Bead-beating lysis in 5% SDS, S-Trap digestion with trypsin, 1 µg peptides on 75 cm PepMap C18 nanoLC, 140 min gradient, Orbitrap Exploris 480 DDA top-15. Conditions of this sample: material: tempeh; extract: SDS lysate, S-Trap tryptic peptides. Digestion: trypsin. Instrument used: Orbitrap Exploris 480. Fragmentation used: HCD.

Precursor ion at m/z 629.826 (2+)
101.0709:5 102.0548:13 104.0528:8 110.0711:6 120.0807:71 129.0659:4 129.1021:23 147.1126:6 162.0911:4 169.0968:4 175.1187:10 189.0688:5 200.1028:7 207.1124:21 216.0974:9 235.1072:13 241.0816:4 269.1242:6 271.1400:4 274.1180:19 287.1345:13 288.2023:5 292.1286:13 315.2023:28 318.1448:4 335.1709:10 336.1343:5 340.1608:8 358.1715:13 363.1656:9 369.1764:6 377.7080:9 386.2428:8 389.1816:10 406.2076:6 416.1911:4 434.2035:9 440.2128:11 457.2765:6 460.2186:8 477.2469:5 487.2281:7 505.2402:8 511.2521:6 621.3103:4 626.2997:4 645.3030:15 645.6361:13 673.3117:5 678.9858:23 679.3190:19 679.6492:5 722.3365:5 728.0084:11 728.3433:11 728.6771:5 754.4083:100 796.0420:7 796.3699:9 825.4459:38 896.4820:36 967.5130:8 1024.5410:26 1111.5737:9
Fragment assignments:
ion	m/z
y1	147.11
y3	315.20
y4	386.24
y5	457.28
y8	754.41
y8 2+	377.71
y9	825.45
y10	896.48
y11	967.51
y12	1024.54
y13	1111.57
b2	235.11
b3	292.13
b4	363.17
b5	434.20
b6	505.24
y1-H2O	129.10
b3-H2O	274.12
b5-H2O	416.19
b6-H2O	487.23
a2	207.11
a4	335.17
a5	406.21
a6	477.25
precursor-NH3 2+	621.31
int. GA-CO	101.07
int. GA	129.07
int. AP	169.10
int. GAA	200.10
int. SGA	216.10
int. GAAA	271.14
int. SGAA	287.13
int. APAE	369.18
int. PAEAA	440.21
imm. E	102.05
imm. F	120.08
Candidate sequences:
1) FSGAAAPAEAAPAK: near certain
Modifications: none; Monoisotopic mass: 1257.6354 Da; Share of listed intensity explained: 71%; Observed mass: 1257.637 Da; Order not fixed by the main ion series: P7-E9, P12-A13